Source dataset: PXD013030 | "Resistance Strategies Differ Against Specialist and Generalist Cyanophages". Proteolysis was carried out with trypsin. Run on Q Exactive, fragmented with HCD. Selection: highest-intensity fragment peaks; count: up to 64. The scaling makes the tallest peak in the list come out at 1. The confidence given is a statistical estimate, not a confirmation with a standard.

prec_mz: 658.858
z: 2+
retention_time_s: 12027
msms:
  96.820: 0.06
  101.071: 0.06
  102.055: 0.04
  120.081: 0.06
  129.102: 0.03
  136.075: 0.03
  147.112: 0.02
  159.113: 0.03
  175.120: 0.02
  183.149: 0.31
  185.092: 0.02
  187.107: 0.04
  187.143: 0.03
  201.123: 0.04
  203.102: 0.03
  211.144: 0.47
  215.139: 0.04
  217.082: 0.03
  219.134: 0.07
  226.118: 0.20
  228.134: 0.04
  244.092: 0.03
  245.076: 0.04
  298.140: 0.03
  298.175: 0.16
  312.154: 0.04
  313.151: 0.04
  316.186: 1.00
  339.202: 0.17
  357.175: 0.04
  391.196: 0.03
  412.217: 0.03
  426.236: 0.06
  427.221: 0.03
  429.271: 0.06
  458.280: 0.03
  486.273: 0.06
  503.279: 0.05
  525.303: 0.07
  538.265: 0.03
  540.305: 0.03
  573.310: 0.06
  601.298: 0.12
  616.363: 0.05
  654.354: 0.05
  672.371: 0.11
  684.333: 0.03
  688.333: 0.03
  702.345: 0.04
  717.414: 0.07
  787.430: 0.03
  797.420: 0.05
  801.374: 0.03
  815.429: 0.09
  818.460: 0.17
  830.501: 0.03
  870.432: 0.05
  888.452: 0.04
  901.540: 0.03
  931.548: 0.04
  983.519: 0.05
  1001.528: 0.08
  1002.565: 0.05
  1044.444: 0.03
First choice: VSPQLFDTLPLS, very high
Intensity explained: 50%
Backbone bonds with an ion: 7 of 11
Measured neutral mass: 1315.701 Da
Cleavage: one end was not made by the enzyme
Order not shown by the fragments: V1-S2, P3-Q4, D7-T8, L11-S12
Fragment ions: 101.07 Q immonium | 120.08 F immonium | 159.11 a2 | 187.11 b2 | 201.12 y2-H2O | 219.13 y2 | 298.18 y3-H2O | 313.15 SPQ internal | 316.19 y3 | 339.20 PQL internal | 412.22 b4 | 426.24 SPQL internal | 427.22 DTLP internal | 429.27 y4 | 486.27 PQLF internal | 525.30 b5 | 601.30 PQLFD internal | 654.35 b6-H2O | 672.37 b6 | 702.35 PQLFDT internal | 870.43 b8-H2O | 888.45 b8 | 983.52 b9-H2O | 1001.53 b9